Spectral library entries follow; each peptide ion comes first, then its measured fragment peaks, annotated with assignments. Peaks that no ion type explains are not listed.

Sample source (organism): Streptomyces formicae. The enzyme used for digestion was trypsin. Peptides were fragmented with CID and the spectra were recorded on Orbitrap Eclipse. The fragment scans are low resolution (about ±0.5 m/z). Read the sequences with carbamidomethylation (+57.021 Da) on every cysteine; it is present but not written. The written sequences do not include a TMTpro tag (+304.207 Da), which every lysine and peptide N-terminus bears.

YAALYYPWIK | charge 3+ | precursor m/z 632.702
(424.3,100) "y4++"
(443.9,25) "b5++"
(451.4,81) "y1"
(452.3,16) "y1 13C"
(505.9,21) "y5++"
(525.4,42) "b6++"
(564.5,21) "y2"
(573.8,11) "b7++"
(666.8,14) "b8++"
(723.4,64) "b9++ or b4"
(750.5,8) "y3"
(847.6,51) "y4"
(848.6,14) "y4 13C"
(886.5,35) "b5"
(887.5,9) "b5 13C"
(1049.6,59) "b6"
(1050.6,25) "b6 13C"
Estimated probability: 0.99

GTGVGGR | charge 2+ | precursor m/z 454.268
(158.1,26) "y1-NH3"
(175.1,20) "y1"
(232.1,8) "y2"
(272.1,43) "y3-NH3"
(388.2,54) "y4"
(463.4,11) "b2"
(520.2,22) "b3"
(546.3,8) "y6"
(619.4,100) "b4"
(676.4,47) "b5"
(715.5,12) "b6-H2O"
(733.4,82) "b6"
Estimated probability: 0.99

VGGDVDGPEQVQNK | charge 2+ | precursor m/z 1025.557
(376.3,4) "a1"
(404.3,9) "b1"
(451.3,7) "y1"
(565.3,12) "y2"
(633.3,26) "b4"
(675.4,2) "y3-H2O"
(693.5,15) "y3"
(732.4,8) "b5"
(792.5,12) "y4"
(847.4,100) "b6"
(848.4,7) "b6 13C"
(904.5,8) "b7"
(920.4,6) "y5"
(1112.6,3) "b9-H2O"
(1129.7,2) "y7-NH3"
(1130.5,9) "b9"
(1146.6,6) "y7"
(1185.7,4) "y8-H2O"
(1186.5,7) "y8-NH3"
(1203.6,100) "y8"
(1240.6,2) "b10-H2O"
(1258.6,19) "b10"
(1318.6,10) "y9"
(1357.7,13) "b11"
(1400.8,3) "y10-NH3"
(1417.8,23) "y10"
(1418.6,7) "y10 13C"
(1485.7,15) "b12"
(1486.6,4) "b12 13C"
(1532.8,2) "y11"
(1599.7,7) "b13"
(1628.8,2) "y13-H2O"
(1646.8,21) "y13"
(1647.7,3) "y13 13C"
Estimated probability: 0.99

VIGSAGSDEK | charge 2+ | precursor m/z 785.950
(376.3,18) "a1"
(404.3,66) "b1"
(405.2,4) "b1 13C"
(451.4,20) "y1"
(517.3,38) "b2"
(518.3,3) "b2 13C"
(562.4,7) "y2-H2O"
(574.4,13) "b3"
(580.4,68) "y2"
(581.2,6) "y2 13C"
(661.5,18) "b4"
(695.4,11) "y3"
(714.4,6) "b5-H2O"
(732.5,23) "b5"
(777.0,42) "parent-H2O++"
(839.5,29) "y5"
(876.6,9) "b7"
(910.5,21) "y6"
(911.5,4) "y6 13C"
(991.6,72) "b8"
(992.5,9) "b8 13C"
(997.6,17) "y7"
(1054.6,74) "y8"
(1055.5,8) "y8 13C"
(1120.6,23) "b9"
(1121.5,5) "b9 13C"
(1149.6,5) "y9-H2O"
(1167.7,100) "y9"
(1168.7,20) "y9 13C"
Estimated probability: 0.99

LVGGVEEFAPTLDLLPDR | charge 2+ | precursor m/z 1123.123
(387.1,18) "y3"
(390.3,16) "a1"
(418.3,62) "b1"
(500.3,8) "y4"
(517.3,56) "b2"
(613.4,88) "y5 or b4-H2O"
(631.4,15) "b4"
(702.5,16) "a5"
(728.4,13) "y6"
(730.4,23) "b5"
(731.3,11) "b5 13C"
(842.4,8) "b6-NH3"
(859.5,36) "b6"
(988.5,55) "b7"
(989.5,39) "b7 13C"
(1039.5,71) "y9"
(1110.6,33) "y10"
(1111.6,28) "y10 13C"
(1135.6,39) "b8"
(1136.6,30) "b8 13C"
(1206.6,100) "b9"
(1257.6,39) "y11"
(1386.7,21) "y12"
(1404.7,9) "b11"
(1498.7,8) "y13-NH3"
(1515.7,29) "y13"
(1615.8,15) "b13-NH3"
(1632.8,48) "b13"
(1671.7,9) "y15"
(1711.8,10) "y16-NH3"
(1728.8,35) "y16"
(1827.9,19) "y17"
Estimated probability: 0.99